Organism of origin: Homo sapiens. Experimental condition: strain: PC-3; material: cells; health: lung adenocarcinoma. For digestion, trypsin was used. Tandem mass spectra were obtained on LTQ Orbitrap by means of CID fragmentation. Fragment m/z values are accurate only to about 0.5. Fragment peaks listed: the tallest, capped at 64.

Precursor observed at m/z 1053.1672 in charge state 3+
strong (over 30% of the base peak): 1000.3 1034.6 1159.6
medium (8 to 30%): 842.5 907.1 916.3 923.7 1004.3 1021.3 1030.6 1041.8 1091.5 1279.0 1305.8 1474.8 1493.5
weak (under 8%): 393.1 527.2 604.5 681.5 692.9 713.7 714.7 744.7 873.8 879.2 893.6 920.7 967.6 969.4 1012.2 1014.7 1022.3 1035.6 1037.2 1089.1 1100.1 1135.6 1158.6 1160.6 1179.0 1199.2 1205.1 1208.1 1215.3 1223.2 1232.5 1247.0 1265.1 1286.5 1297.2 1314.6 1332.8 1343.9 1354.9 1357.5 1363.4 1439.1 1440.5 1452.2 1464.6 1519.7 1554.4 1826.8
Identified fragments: 842.5 (y15 2+), 907.1 (y16-H2O 2+), 916.3 (y16 2+), 923.7 (y8), 1000.3 (y18 2+), 1004.3 (b20 2+), 1030.6 (b11), 1034.6 (y9-H2O), 1035.6 (y9-H2O 13C), 1091.5 (y20-H2O 2+ or y20-NH3 2+), 1135.6 (y21 2+), 1159.6 (b12), 1160.6 (b12 13C), 1223.2 (b24 2+), 1354.9 (y12-NH3), 1357.5 (y26 2+), 1474.8 (b15)
Proposed peptide: EEEGLAN(deam)GSAAEPAM(ox)PNTYGVEPLPQEVLK, 0.80
Neutral mass: 3156.480 Da